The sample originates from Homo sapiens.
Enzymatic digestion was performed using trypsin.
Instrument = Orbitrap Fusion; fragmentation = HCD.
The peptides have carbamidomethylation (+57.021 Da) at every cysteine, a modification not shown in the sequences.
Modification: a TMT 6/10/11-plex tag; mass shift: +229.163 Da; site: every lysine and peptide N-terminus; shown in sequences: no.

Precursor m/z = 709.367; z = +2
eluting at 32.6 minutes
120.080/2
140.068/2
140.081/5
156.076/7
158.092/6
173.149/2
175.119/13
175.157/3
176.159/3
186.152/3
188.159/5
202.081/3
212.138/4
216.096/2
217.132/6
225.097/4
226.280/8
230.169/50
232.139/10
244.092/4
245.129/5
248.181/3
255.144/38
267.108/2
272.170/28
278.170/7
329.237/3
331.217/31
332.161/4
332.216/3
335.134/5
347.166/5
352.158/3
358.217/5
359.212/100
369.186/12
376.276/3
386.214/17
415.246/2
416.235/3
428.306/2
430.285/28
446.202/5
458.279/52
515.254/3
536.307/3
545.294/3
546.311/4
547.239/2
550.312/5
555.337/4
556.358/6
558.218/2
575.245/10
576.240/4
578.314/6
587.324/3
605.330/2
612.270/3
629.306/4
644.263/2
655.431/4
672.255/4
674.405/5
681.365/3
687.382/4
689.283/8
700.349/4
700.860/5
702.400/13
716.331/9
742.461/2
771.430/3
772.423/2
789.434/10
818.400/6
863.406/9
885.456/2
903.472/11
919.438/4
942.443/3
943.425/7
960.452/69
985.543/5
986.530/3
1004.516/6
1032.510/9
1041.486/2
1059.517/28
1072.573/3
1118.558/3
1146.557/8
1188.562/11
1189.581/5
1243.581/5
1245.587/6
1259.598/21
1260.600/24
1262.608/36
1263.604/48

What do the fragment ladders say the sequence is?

The precursor at m/z 709.367 with charge 2+ has a neutral mass of 1416.719 Da.

Series: y; read from: C-terminus; start: water plus a proton (19.018):
y1 175.119: +156.101 = R
y2 272.170: +97.051 = P
y3 386.214: +114.044 = N
y4 515.254: +129.040 = E
y5 629.306: +114.052 = N
y6 716.331: +87.025 = S
y7 863.406: +147.075 = F
y8 960.452: +97.046 = P
y9 1059.517: +99.065 = V
Last y ion to MH+: 358.21 = E with the terminal +229.16

b series, read from the N-terminus, beginning at a proton (1.007):
b1 359.212: +358.205 = E with the terminal +229.16
b2 458.279: +99.067 = V
b3 555.337: +97.058 = P
b4 702.400: +147.063 = F
b5 789.434: +87.034 = S
b6 903.472: +114.038 = N
b7 1032.510: +129.038 = E
b8 1146.557: +114.047 = N
Last b -> MH+ - H2O (whole peptide): 253.16 = perhaps P + R (order unknown)

This spectrum was matched to EVPFSNENPR, which has a computed mass of 1416.720 Da.

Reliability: secure
Fragment assignments: b1+ (359.212); y8+ (960.452); b2+ (458.279); tag ion (230.169); y2-NH3+ (255.144); a1+ (331.217); y9+ (1059.517); a2+ (430.285); y2+ (272.170); y3+ (386.214); y1+ (175.119); b4+ (702.400); y3-NH3+ (369.186); b6+ (903.472); b5+ (789.434); int. PFSNE (575.245); b7+ (1032.510); y6+ (716.331); y7+ (863.406); int. PFSNEN (689.283); b8+ (1146.557); y8-NH3+ (943.425); int. PF-CO (217.132); y1-NH3+ (158.092); a7+ (1004.516); a4+ (674.405); int. PF (245.129); int. PFSN (446.202); p-NH3++ (700.860); int. PFS (332.161); b3+ (555.337); y5+ (629.306); int. NE (244.092); y8-H2O+ (942.443); b5-H2O+ (771.430); y5-NH3+ (612.270); int. SN (202.081); a8+ (1118.558); y4+ (515.254); immonium F (120.080); int. NE-CO (216.096); b6-H2O+ (885.456)